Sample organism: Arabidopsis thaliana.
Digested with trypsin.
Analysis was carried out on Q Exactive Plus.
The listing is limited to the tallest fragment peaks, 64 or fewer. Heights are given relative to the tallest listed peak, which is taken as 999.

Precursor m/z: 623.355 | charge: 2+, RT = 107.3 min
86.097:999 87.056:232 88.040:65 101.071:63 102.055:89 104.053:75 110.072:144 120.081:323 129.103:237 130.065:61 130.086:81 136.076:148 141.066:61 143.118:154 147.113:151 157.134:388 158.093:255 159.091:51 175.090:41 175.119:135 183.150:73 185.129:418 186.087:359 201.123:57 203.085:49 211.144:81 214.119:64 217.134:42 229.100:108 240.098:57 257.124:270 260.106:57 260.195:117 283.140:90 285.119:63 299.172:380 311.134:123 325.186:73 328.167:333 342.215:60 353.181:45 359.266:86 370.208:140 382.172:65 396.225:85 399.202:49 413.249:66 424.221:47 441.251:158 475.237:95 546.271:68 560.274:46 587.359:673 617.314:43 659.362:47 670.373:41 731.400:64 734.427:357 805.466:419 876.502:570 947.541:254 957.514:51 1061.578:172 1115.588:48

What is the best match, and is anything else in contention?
{"LANAAAFPMVLK": 0.99}

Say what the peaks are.
147.113 y1
260.195 y2
359.266 y3
587.359 y5
734.427 y6
805.466 y7
876.502 y8
947.541 y9
1061.578 y10
185.129 b2
299.172 b3
370.208 b4
441.251 b5
129.103 y1-H2O
130.086 y1-NH3
1115.588 y11-NH3
353.181 b4-NH3
424.221 b5-NH3
157.134 a2
342.215 a4
413.249 a5
158.093 internal AN-CO
186.087 internal AN
214.119 internal AAA
229.100 internal PM
257.124 internal ANA
328.167 internal PMV
475.237 internal FPMV
86.097 Imm-L/I
87.056 Imm-N
104.053 Imm-M
120.081 Imm-F

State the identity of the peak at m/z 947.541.
The signal at m/z 947.541 is annotated y9: the last 9 residues (AAAFPMVLK), charge 1+.

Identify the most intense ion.
The ion Imm-L/I accounts for m/z 86.097: the immonium ion of leucine or isoleucine.

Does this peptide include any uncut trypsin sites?
None.

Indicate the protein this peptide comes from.
Indole glucosinolate O-methyltransferase 1 (IGMT1, Q9LPU5), residues 32 to 43 (not unique: other genes encoding it, 10).